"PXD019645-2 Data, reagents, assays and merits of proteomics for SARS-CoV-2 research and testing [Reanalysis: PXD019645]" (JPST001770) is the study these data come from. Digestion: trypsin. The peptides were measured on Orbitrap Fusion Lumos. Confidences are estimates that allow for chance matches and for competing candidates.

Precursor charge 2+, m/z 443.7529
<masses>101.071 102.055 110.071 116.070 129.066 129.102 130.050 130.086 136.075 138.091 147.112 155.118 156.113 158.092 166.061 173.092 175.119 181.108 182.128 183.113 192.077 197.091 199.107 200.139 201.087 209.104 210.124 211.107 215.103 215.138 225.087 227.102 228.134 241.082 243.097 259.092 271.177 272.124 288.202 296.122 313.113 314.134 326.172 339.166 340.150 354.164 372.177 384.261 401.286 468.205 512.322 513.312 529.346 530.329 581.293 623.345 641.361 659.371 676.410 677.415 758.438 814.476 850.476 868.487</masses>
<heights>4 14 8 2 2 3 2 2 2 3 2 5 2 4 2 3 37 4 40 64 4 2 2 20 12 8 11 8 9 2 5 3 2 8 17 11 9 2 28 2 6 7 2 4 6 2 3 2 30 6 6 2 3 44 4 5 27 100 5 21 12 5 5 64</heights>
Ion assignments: 101.071 (a1), 102.055 (Imm-E), 158.092 (y1-NH3), 175.119 (y1), 200.139 (a2), 210.124 (b2-H2O), 211.107 (b2-NH3), 228.134 (b2), 241.082 (EE-H2O internal), 259.092 (EE internal), 271.177 (y2-NH3), 288.202 (y2), 339.166 (b3-H2O), 340.150 (b3-NH3), 354.164 (EEI-H2O internal), 372.177 (EEI internal), 384.261 (y3-NH3), 401.286 (y3), 468.205 (b4-H2O), 512.322 (y4-H2O), 530.329 (y4), 581.293 (b5-H2O), 641.361 (y5-H2O), 659.371 (y5), 758.438 (y6)
Candidate peptides:
- QVEEILR - 0.99
Monoisotopic mass: 885.4920 Da; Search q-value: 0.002; Stretches of unproven order: none